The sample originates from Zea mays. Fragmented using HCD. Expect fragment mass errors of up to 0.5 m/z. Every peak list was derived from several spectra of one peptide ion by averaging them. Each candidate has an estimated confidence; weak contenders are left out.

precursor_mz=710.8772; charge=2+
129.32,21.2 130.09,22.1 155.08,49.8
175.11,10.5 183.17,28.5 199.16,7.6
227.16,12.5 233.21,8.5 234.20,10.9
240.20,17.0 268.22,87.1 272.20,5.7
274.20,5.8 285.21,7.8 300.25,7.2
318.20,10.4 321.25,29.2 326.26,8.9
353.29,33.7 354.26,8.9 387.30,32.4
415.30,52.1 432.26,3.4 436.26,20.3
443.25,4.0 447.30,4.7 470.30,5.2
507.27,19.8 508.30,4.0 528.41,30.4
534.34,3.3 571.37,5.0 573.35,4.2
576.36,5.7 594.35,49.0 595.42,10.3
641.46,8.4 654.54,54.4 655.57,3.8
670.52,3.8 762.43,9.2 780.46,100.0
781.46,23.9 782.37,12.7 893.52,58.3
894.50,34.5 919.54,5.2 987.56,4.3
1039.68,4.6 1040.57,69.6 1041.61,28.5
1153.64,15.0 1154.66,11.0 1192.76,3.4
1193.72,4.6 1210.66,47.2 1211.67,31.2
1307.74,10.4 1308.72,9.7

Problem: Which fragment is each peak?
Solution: y2 at 234.20, y3 at 321.25, y4 at 436.26, y5 at 507.27, y6 at 594.35, y7 at 780.46, y8 at 893.52, y8++ at 447.30, y9 at 1040.57, y10 at 1153.64, y11 at 1210.66, y12 at 1307.74, y12++ at 654.54, b3 at 268.22, b5 at 528.41, b6 at 641.46, y1-NH3 at 130.09, y6-H2O at 576.36, y7-H2O at 762.43, y11-H2O at 1192.76, y11-NH3 at 1193.72, a2 at 183.17, a3 at 240.20, a4 at 353.29, y5 13C at 508.30, y6 13C at 595.42, y7 13C at 781.46, y8 13C at 894.50, y9 13C at 1041.61, y10 13C at 1154.66, y11 13C at 1211.67, y12 13C at 1308.72

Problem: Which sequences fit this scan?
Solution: LPGLFIWSADSSK (confident, 99%)